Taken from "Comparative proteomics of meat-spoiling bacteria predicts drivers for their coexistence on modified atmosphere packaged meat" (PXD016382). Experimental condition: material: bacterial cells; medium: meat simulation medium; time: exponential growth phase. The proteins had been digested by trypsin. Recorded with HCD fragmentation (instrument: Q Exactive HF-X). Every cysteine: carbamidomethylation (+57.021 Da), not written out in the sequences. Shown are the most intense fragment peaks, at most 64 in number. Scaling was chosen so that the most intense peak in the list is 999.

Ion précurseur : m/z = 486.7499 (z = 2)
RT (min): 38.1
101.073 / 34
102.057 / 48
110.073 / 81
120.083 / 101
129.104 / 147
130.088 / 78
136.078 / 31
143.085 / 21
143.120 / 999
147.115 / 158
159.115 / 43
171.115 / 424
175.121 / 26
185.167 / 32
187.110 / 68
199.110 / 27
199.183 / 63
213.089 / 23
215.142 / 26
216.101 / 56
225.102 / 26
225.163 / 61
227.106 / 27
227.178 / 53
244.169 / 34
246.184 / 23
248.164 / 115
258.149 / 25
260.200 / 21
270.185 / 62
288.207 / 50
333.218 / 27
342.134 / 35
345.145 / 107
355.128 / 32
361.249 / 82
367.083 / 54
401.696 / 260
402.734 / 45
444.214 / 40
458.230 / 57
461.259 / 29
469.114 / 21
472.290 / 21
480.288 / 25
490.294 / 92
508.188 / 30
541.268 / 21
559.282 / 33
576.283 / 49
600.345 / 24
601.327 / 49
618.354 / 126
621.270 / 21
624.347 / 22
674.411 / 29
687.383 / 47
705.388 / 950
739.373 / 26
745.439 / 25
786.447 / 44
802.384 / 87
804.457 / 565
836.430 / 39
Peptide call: GIPEDWQK (very strong)
Mods: none
Elemental formula: C44H65N11O14
Theoretical neutral mass: 971.4712 Da
Error: +14.4 ppm
Intensity explained: 39%
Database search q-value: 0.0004
Protein's organism: Carnobacterium maltaromaticum
Interpreted peaks: 143.12 (a2); 171.12 (b2); 401.70 (y6^2); 147.12 (y1); 129.10 (y1-H2O); 802.38 (y6); 130.09 (y1-NH3); 576.28 (y4); 102.06 (Imm-E); 342.13 (internal-PED); 101.07 (Imm-Q); 461.26 (y3); 258.15 (y2-NH3)